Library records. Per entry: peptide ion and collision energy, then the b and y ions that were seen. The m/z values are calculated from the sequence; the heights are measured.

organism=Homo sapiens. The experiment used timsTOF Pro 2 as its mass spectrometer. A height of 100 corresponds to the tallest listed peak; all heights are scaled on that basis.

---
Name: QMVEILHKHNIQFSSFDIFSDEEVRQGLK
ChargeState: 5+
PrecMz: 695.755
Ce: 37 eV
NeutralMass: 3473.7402
mass: [260.106,445.277,479.769,537.283,580.799,601.378,654.333,672.366,700.446,710.875,714.385,736.396,768.389,809.930,829.489,841.923,885.439,928.955,958.532,1002.489,1028.010,1066.518,1073.559,1116.598,1160.591,1230.641,1248.611,1307.659]
int: [31.3,33.0,45.4,100.0,48.5,26.9,63.4,32.2,38.8,48.0,27.3,37.9,13.2,30.8,27.3,44.5,29.5,53.3,39.2,21.1,36.1,52.4,10.6,25.1,27.3,21.6,20.7,24.7]
assignment: ["b2","y4","y8^2","y9^2","y10^2","y5","y11^2","b11^2","y6","y12^2","b6","b12^2","y13^2","b13^2","y7","y14^2","y15^2","y16^2","y8","y17^2","b17^2","y18^2","y9","b9","y10","b10","y21^2","y11"]

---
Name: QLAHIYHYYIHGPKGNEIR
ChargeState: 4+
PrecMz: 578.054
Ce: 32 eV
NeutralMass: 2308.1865
mass: [288.203,417.246,432.230,435.743,450.246,504.273,560.815,588.310,642.346,716.405,720.365,723.878,726.393,792.408,813.458,863.452,870.479,873.939,1007.538,1120.622,1302.663]
int: [44.9,34.8,48.3,48.3,39.3,89.9,46.1,43.8,46.6,10.7,30.3,100.0,15.7,20.8,26.4,18.0,48.9,39.9,25.9,39.9,52.2]
assignment: ["y2","y3","b7^2","y8^2","b4","y9^2","y10^2","y5","y11^2","y6","b11^2","y12^2","b6","y13^2","y7","b7","y8","y14^2","y9","y10","b10"]

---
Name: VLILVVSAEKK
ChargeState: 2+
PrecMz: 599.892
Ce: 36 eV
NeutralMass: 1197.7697
mass: [213.160,275.208,326.244,404.250,439.328,475.287,538.396,562.320,661.388,760.456,873.540,986.624,1099.708]
int: [15.2,15.6,26.5,16.2,39.3,22.3,22.9,21.9,36.6,39.9,100.0,22.3,10.1]
assignment: ["b2","y2","b3","y3","b4","y4","b5","y5","y6","y7","y8","y9","y10"]

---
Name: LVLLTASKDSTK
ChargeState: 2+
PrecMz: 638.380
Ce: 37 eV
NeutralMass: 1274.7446
mass: [326.244,335.193,439.328,450.219,540.376,578.314,665.346,736.384,837.431,941.567,950.515,1028.599,1063.599,1129.646,1162.668]
int: [53.1,39.6,8.7,34.2,31.6,38.2,60.0,53.1,100.0,14.2,8.0,11.3,20.7,8.7,15.6]
assignment: ["b3","y3","b4","y4","b5","y5","y6","y7","y8","b9","y9","b10","y10","b11","y11"]

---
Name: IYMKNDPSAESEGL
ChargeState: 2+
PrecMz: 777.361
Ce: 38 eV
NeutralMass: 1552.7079
mass: [277.155,318.166,405.198,408.195,534.241,536.290,605.278,650.333,765.360,789.362,862.413,949.445,1018.432,1020.482,1146.527,1149.525,1236.557,1277.568,1365.599,1422.621,1440.631]
int: [78.9,57.7,58.6,80.8,56.7,68.3,32.7,66.4,60.6,51.0,58.6,56.7,57.7,81.7,25.0,44.2,37.5,27.9,46.1,100.0,47.1]
assignment: ["b2","y3","y4","b3","y5","b4","y6","b5","b6","y8","b7","b8","y10","b9","y11","b10","b11","y12","b12","b13","y13"]

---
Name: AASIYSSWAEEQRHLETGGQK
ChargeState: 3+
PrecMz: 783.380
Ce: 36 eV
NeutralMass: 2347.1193
mass: [230.114,343.198,389.214,490.262,506.261,577.307,619.305,641.829,680.325,706.350,732.389,741.868,834.908,869.448,878.424,921.940,929.940,937.441,1003.472,1037.485,1060.014,1103.530,1139.048]
int: [53.5,76.0,51.2,22.5,54.2,100.0,35.7,34.9,43.4,65.9,52.7,54.2,79.1,42.6,49.6,57.4,65.9,45.7,81.4,62.0,58.9,43.4,48.1]
assignment: ["b3","b4","y4","y5","b5","y10^2","y6","y11^2","b7","y12^2","y7","y13^2","y14^2","y8","y15^2","y16^2","b16^2","b9","y17^2","b19^2","y18^2","y19^2","y20^2"]

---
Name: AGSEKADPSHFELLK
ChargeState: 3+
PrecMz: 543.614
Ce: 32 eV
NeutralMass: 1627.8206
mass: [422.196,473.235,490.725,502.324,544.273,578.803,628.781,649.392,659.299,685.323,741.865,750.888,779.399,786.451,843.384,873.483,970.536,1156.600,1284.695]
int: [100.0,60.2,54.7,71.9,41.4,67.2,84.4,32.0,21.1,55.5,71.1,59.4,48.4,45.3,28.9,71.1,29.7,28.9,15.6]
assignment: ["b9^2","b5","b10^2","y4","b6","y10^2","b12^2","y5","b7","b13^2","b14^2","y13^2","y14^2","y6","b9","y7","y8","y10","y11"]

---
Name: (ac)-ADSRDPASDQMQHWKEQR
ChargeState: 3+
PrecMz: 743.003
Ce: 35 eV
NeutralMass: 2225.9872
mass: [303.178,432.220,560.315,587.242,608.749,635.809,741.307,746.394,755.332,820.884,842.364,883.453,957.391,962.916,1011.512,1085.449,1216.490,1344.548]
int: [44.8,42.5,54.5,17.2,64.2,91.8,100.0,65.7,69.4,45.5,26.9,35.8,44.0,65.7,30.6,41.0,27.6,7.5]
assignment: ["y2","y3","y4","b5","b11^2","y9^2","b13^2","y5","b7","y13^2","b8","y6","b9","b16^2","y7","b10","b11","b12"]

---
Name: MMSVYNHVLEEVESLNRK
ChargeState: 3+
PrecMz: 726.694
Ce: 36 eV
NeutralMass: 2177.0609
mass: [350.120,373.711,538.257,602.778,608.830,612.252,617.373,667.299,726.295,746.416,781.355,865.447,958.497,974.527,1024.017,1075.506,1103.569,1216.653,1315.722,1333.592]
int: [30.1,89.5,100.0,14.7,65.7,59.4,63.6,76.2,35.7,47.6,71.3,69.9,39.2,38.5,33.6,28.0,48.2,28.7,22.4,18.9]
assignment: ["b3","y6^2","b9^2","b10^2","y10^2","b5","y5","b11^2","b6","y6","b13^2","y14^2","y16^2","y8","y17^2","b9","y9","y10","y11","b11"]